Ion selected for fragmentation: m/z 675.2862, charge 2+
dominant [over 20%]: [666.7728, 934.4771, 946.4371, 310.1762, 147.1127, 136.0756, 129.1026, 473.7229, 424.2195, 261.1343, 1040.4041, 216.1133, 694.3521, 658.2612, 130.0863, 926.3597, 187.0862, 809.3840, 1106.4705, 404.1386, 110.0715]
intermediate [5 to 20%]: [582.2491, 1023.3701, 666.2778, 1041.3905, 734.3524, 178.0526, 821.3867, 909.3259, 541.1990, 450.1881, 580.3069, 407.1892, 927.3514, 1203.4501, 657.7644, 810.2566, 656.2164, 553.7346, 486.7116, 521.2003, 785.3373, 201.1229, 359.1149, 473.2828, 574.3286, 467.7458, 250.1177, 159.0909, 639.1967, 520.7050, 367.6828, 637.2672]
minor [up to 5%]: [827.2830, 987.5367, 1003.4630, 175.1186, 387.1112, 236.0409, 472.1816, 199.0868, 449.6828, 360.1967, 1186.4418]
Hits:
1. [Carbamidomethyl]-WC[Carbamidomethyl]HDNGVNYK 55%
Observed mass: 1348.558 Da
Fragment ions: prec-NH3++ (666.7728), y8 (946.4371), y2 (310.1762), y1 (147.1127), imm Y (136.0756), y1-H2O (129.1026), y8++ (473.7229), y3 (424.2195), b8 (1040.4041), a1 (216.1133), y6 (694.3521), y1-NH3 (130.0863), b7 (926.3597), y7 (809.3840), y9 (1106.4705), b2 (404.1386), imm H (110.0715), b8-NH3 (1023.3701), prec-H2O++ (666.2778), b7-NH3 (909.3259), b3 (541.1990), y5 (580.3069), y3-NH3 (407.1892), b9 (1203.4501), b6-NH3 (810.2566), b4 (656.2164), y9++ (553.7346), imm W (159.0909), b8++ (520.7050), b6 (827.2830), b9-NH3 (1186.4418)

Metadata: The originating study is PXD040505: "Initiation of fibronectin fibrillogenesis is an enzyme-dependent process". Sample from Homo sapiens. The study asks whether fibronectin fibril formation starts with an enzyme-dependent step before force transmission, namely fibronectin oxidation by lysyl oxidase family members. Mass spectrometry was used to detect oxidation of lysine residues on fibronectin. enzyme=trypsin. Fragment ions were generated by HCD.